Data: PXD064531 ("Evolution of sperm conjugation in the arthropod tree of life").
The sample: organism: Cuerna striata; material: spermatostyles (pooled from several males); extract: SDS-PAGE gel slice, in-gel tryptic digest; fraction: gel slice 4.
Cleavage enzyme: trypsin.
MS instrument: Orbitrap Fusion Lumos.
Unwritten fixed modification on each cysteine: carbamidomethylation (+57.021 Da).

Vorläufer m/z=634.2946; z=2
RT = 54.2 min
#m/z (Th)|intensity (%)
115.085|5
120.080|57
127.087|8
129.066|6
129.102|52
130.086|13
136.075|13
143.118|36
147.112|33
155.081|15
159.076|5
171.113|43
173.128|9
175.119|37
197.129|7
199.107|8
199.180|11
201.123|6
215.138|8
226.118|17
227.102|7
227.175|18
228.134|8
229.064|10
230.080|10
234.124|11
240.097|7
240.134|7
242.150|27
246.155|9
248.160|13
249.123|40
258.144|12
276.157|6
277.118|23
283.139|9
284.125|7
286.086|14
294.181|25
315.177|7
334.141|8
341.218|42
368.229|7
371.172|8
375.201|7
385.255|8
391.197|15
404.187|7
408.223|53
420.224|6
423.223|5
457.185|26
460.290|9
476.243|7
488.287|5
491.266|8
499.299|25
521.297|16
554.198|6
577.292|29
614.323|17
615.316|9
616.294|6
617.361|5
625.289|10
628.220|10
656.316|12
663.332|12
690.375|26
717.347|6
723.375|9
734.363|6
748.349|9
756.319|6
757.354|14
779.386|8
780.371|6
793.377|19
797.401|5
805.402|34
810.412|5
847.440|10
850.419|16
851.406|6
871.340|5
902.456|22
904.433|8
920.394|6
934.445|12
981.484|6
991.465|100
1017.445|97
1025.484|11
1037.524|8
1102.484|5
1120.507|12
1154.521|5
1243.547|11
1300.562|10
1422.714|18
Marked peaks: 120.080 immonium F; 175.119 y1; 246.155 y2; 249.123 a2; 277.118 b2; 334.141 b3; 375.201 y3; 476.243 y4; 577.292 y5; 625.289 parent-H2O++; 690.375 y6; 805.402 y7; 934.445 y8; 991.465 y9; 1120.507 y10
Best hit: FEGEDITTEAR (confidence 0.99)
Mods: none
Elemental formula: C53H82N14O22
Mass error: +1.4 ppm
Intensity explained: 26%
Bond coverage: 10 of 10
Protein match: RIB43A-like with coiled-coils protein 2 (g.22082, A0A1B6EV17)
Measured neutral mass: 1266.575 Da
Probable co-eluting peptide: AVAVAGMGPEPGDDQDKDK/3 at m/z 633.96, with 147.112 y1; 171.113 b2; 242.150 b3; 341.218 b4; 748.349 y6; 920.394 y8; 1017.445 y9; 1243.547 y11; 1300.562 y12